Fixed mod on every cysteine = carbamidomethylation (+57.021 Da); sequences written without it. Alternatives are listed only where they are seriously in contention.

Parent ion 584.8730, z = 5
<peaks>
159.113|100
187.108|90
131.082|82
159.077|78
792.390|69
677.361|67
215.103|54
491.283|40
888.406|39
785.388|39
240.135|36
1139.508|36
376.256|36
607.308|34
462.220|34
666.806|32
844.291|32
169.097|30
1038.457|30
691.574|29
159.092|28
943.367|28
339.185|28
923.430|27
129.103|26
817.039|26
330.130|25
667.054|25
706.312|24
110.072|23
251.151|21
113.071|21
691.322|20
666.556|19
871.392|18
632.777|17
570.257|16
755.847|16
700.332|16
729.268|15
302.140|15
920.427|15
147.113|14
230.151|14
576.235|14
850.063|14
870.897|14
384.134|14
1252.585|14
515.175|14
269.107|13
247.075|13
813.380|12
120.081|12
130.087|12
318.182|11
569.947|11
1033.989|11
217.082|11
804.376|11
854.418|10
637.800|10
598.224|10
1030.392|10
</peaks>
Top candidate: ASVDVDMHMDLHGLFITDMDWDTKK, probability 0.99
PTMs: none
Mass error: +1.5 ppm
Species: Homo sapiens
Peaks accounted for: 147.11 -> y1, 376.26 -> y3, 491.28 -> y4, 677.36 -> y5, 339.19 -> y5 2+, 792.39 -> y6, 923.43 -> y7, 462.22 -> y7 2+, 1038.46 -> y8, 1139.51 -> y9, 570.26 -> y9 2+, 1252.59 -> y10, 700.33 -> y11 2+, 785.39 -> y13 2+, 607.31 -> y15 3+, 817.04 -> y20 3+, 850.06 -> y21 3+, 888.41 -> y22 3+, 159.08 -> b2, 129.10 -> y1-H2O, 130.09 -> y1-NH3, 691.32 -> y11-H2O 2+, 240.14 -> b3-H2O, 131.08 -> a2, 230.15 -> a3, 159.11 -> int. SV-CO, 169.10 -> int. SV-H2O, 187.11 -> int. SV, 215.10 -> int. VD, 217.08 -> int. TD, 247.08 -> int. DM, 251.15 -> int. LH, 269.11 -> int. MH, 318.18 -> int. GLF, 330.13 -> int. DVD, 384.13 -> int. DMH, 515.18 -> int. DMHM, 110.07 -> imm H, 120.08 -> imm F, 159.09 -> imm W

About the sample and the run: Sample source (organism): Homo sapiens. Proteins were subjected to digestion with trypsin. Ion dissociation was performed by HCD.